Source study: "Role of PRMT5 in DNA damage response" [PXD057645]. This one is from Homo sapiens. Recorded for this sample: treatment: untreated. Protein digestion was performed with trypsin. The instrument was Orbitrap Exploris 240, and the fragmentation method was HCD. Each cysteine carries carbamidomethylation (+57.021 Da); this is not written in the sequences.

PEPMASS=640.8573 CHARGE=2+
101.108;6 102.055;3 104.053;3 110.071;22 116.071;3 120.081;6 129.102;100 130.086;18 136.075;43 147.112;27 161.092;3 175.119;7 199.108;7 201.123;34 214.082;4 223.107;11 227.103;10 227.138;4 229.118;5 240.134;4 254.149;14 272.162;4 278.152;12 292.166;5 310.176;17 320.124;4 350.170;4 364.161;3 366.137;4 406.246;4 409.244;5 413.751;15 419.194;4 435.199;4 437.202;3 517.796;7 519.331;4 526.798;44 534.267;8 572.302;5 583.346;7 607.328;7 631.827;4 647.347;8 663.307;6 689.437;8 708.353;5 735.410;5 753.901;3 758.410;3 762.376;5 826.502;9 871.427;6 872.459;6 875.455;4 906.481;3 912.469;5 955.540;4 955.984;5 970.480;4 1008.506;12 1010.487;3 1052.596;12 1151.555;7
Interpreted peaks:
- imm K, 101.108
- imm E, 102.055
- imm M, 104.053
- imm H, 110.071
- y1-18, 129.102
- y1-17, 130.086
- y1, 147.112
- int PE-28, 199.108
- a2, 201.123
- int PE, 227.103
- b2, 229.118
- y2, 278.152
- int PEH, 364.161
- y3, 406.246
- y7^2, 413.751
- int PEHA, 435.199
- b4-18, 437.202
- y9-18^2, 517.796
- y4, 519.331
- y9^2, 526.798
- int PEHAV, 534.267
- y10^2, 583.346
- int PEHAVL, 647.347
- b6, 663.307
- y6, 689.437
- b7, 762.376
- y7, 826.502
- b8, 875.455
- y8, 955.540
- y9, 1052.596
Best match: DLPEHAVLKMK - 0.99
PTMs: none
Elemental formula: C57H97N15O16S
Calculated monoisotopic mass: 1279.6958 Da
Bonds covered: 10 of 10
Organism: Homo sapiens
Observed mass: 1279.700 Da
Residues the ladder does not order: none